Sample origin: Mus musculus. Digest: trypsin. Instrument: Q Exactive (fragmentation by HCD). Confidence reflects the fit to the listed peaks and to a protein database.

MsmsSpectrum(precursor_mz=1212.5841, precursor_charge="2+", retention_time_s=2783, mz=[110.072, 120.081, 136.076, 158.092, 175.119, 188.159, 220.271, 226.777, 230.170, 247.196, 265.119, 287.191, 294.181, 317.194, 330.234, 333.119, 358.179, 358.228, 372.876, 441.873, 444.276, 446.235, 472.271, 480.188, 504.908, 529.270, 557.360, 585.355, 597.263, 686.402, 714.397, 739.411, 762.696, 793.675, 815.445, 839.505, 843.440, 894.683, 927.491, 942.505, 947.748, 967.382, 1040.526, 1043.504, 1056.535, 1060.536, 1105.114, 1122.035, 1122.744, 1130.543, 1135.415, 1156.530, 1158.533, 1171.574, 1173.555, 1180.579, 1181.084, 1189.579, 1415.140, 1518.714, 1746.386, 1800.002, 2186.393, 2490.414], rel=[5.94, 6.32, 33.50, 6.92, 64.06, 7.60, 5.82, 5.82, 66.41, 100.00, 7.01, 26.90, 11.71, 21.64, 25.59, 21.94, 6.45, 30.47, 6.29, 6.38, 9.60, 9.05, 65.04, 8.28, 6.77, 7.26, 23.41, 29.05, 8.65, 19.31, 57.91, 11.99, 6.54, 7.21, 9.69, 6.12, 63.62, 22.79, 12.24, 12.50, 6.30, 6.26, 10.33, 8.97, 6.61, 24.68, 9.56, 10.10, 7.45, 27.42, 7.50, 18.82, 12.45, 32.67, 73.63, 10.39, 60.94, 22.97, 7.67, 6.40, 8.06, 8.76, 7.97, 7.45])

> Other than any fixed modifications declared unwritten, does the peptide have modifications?
Yes. Present: a TMT 6/10/11-plex tag on the N-terminus and oxidation on M16.

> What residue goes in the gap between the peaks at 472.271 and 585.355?
For a gap of 113.084, the match is leucine or isoleucine (L/I), with residue mass 113.084.

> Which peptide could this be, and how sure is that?
[+229.1629]-GANLEEVNDEGYTPLM[+15.9949]EAAR (confidence 0.99)

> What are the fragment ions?
imm. Y (136.076); y1-NH3 (158.092); y1 (175.119); tag ion (230.170); b1 (287.191); y3 (317.194); a2 (330.234); internal PLM[+15.9949] (358.179); b2 (358.228); a3 (444.276); y4 (446.235); b3 (472.271); y5-CH4SO (529.270); a4 (557.360); b4 (585.355); a5 (686.402); b5 (714.397); y7-CH4SO (739.411); a6 (815.445); b6 (843.440); b7 (942.505); y10-CH4SO (1060.536); b9 (1171.574); precursor-CH4SO++ (1180.579); y11-CH4SO (1189.579)